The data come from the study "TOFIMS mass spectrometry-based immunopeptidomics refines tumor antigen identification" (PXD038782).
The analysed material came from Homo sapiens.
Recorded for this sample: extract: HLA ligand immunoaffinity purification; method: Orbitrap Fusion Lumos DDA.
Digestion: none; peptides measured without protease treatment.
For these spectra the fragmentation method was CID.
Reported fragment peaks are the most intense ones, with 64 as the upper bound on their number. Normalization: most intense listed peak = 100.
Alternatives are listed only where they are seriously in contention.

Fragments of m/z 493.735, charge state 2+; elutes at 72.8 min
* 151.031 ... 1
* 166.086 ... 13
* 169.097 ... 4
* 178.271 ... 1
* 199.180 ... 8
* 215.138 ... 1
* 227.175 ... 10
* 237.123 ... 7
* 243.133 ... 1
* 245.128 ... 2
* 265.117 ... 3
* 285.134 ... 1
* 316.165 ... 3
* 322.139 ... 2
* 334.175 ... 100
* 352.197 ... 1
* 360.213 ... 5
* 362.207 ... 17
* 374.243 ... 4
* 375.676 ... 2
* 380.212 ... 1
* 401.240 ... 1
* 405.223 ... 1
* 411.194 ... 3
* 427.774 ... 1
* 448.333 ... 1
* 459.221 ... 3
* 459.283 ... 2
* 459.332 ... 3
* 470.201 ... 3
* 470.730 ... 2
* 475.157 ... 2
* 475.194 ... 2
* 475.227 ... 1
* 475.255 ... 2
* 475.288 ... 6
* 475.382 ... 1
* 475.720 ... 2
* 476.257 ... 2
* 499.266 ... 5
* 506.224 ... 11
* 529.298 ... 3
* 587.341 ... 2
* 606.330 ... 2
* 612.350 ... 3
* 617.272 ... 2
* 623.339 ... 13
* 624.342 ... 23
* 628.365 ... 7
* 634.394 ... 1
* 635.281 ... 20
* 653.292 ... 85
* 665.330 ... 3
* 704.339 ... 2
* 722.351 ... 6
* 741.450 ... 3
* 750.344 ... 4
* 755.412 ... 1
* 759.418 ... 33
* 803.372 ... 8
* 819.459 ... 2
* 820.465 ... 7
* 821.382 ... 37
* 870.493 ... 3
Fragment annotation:
y1	166.086
int. PA	169.097
y2	237.123
int. FP	245.128
b2	265.117
y3-H2O	316.165
b3	322.139
y3	334.175
b5	506.224
b6-H2O	635.281
b6	653.292
y6	665.330
y7-H2O	704.339
y7	722.351
b7	750.344
b8-H2O	803.372
b8	821.382
Candidates:
* TYGPSFPAF [0.99]
Mods: none | Theoretical neutral mass: 985.4545 Da | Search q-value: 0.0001 | From protein: Ral GTPase-activating protein subunit beta (RALGAPB, Q86X10) | Position in protein: 252-260 | Organism: Homo sapiens | Precursor neutral mass: 985.455 Da | Order taken from the database: T1-Y2, P4-S5